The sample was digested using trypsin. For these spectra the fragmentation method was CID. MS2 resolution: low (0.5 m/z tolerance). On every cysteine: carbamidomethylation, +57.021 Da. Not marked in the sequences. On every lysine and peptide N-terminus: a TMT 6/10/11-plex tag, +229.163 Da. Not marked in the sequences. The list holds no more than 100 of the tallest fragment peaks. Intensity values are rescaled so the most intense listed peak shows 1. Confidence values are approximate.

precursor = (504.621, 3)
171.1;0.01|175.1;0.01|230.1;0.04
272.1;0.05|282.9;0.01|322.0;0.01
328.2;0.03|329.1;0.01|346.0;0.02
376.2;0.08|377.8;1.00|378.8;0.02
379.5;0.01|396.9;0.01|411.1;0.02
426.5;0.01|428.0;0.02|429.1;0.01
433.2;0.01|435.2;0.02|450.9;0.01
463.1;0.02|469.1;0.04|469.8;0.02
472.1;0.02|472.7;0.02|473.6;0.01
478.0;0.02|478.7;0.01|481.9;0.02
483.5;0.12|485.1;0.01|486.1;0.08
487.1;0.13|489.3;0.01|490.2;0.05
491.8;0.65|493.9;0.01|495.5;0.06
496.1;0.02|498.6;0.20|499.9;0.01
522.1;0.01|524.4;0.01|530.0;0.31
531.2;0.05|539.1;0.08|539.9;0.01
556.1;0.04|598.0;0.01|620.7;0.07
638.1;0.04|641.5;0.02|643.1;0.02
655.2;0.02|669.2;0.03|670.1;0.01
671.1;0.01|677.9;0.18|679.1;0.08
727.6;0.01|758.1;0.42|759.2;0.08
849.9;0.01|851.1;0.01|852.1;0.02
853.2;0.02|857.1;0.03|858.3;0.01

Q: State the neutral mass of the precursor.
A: Evaluating 3 × (m/z − 1.00728) gives 1510.841 Da.

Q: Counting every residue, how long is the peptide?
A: 11 residues long.

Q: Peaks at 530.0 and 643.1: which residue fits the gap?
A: The peaks are 113.1 apart, matching leucine or isoleucine (L/I) with residue mass 113.1.

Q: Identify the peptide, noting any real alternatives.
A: {"GQDLDVVQRPR": "99%"}

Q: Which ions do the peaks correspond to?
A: y2 272.1, y6^2+ 377.8, y3-NH3 411.1, y8^2+ 491.8, precursor-H2O^3+ 498.6, b3 530.0, b3 isotope 531.2, y4-NH3 539.1, y4-NH3 isotope 539.9, y4 556.1, b9^2+ 620.7, b4 643.1, b10^2+ 669.2, b5 758.1, b5 isotope 759.2, b6 857.1, b6 isotope 858.3

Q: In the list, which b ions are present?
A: b3, b4, b5, b6, b9 and b10.

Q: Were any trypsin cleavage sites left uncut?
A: No site was missed.

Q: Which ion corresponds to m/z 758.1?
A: Ion: b5. m/z: 758.1. Corresponds to the first 5 residues (GQDLD), charge 1+.

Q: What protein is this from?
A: Plexin-B1 (Plxnb1, Q8CJH3), residues 1272 to 1282.